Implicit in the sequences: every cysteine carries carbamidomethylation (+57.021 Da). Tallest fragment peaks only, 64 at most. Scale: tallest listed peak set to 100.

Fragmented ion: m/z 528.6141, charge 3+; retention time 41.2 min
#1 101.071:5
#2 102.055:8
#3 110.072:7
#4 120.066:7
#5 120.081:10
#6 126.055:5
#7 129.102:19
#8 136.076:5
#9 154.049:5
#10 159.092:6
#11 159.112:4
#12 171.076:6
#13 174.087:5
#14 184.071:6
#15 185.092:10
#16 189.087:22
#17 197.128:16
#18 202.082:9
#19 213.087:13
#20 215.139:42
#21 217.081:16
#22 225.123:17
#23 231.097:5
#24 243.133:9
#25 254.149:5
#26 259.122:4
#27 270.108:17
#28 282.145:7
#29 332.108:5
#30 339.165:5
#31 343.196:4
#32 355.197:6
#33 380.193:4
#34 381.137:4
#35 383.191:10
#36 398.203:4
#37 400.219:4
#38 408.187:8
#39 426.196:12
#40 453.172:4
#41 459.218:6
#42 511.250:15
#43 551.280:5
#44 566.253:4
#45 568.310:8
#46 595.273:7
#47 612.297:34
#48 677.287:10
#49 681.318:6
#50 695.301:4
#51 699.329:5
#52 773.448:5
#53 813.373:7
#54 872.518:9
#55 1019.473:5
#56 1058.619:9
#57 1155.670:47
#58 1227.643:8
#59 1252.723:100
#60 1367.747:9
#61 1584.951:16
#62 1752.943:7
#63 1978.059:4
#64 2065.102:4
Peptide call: SEDPPSVVEVRKLE 0.90
Modifications: none
Molecular formula: C68H114N18O25
Precursor error: +0.1 ppm
Explained intensity: 36%
Bond coverage: 6 of 13
Source protein: Dipeptidyl peptidase 2 (Dpp7, Q9ET22)
Location: 462-475
Organism: Mus musculus
Order taken from the database: S1-E2, S6-V7, E9-E14
Explained peaks: 102.055: E immonium, 189.087: a2, 217.081: b2, 243.133: y2-H2O, 282.145: internal PPS, 332.108: b3, 773.448: y6, 872.518: y7, 1058.619: y9, 1155.670: y10, 1252.723: y11, 1367.747: y12

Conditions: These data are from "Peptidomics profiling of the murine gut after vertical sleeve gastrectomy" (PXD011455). This one is from Mus musculus. Sample conditions: extract: 80% acetonitrile supernatant, HLB solid phase extraction, reduced and alkylated peptides. The analysis was done without digesting the sample with a protease. Instrument = Q Exactive.